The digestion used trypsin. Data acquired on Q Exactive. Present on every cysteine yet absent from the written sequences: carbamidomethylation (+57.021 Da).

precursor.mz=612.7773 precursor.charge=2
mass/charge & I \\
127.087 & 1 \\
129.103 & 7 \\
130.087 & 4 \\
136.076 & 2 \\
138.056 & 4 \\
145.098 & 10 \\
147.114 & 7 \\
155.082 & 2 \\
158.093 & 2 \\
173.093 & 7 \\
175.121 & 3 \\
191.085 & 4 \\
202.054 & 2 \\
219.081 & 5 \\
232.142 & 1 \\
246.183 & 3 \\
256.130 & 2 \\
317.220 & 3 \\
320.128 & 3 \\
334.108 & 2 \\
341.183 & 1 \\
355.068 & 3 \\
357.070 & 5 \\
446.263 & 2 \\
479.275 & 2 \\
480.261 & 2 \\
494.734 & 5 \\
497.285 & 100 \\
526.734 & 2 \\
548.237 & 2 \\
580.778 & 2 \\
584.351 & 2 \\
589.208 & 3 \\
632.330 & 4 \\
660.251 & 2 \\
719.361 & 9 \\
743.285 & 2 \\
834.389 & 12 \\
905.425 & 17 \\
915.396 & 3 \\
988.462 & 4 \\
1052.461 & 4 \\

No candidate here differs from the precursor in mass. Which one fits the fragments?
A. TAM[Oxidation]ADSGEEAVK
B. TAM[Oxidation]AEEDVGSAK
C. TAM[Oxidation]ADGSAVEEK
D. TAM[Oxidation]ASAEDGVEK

Candidate A, TAM[Oxidation]ADSGEEAVK. b and y ions with a match: 12 for A, 7 for B, 8 for C and 7 for D.

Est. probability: 99%
Peak labels:
147.114	y1 +K
246.183	y2 +V
317.220	y3 +A
446.263	y4 +E
632.330	y6 +GE
719.361	y7 +S
834.389	y8 +D
905.425	y9 +A
1052.461	y10 +M[Oxidation]
526.734	y10++
173.093	b2 +TA
320.128	b3 +M[Oxidation]
129.103	y1-H2O
130.087	y1-NH3
988.462	y10-CH4SO
494.734	y10-CH4SO++
155.082	b2-H2O
256.130	b3-CH4SO
145.098	a2
580.778	precursor-CH4SO++
334.108	int. M[Oxidation]AD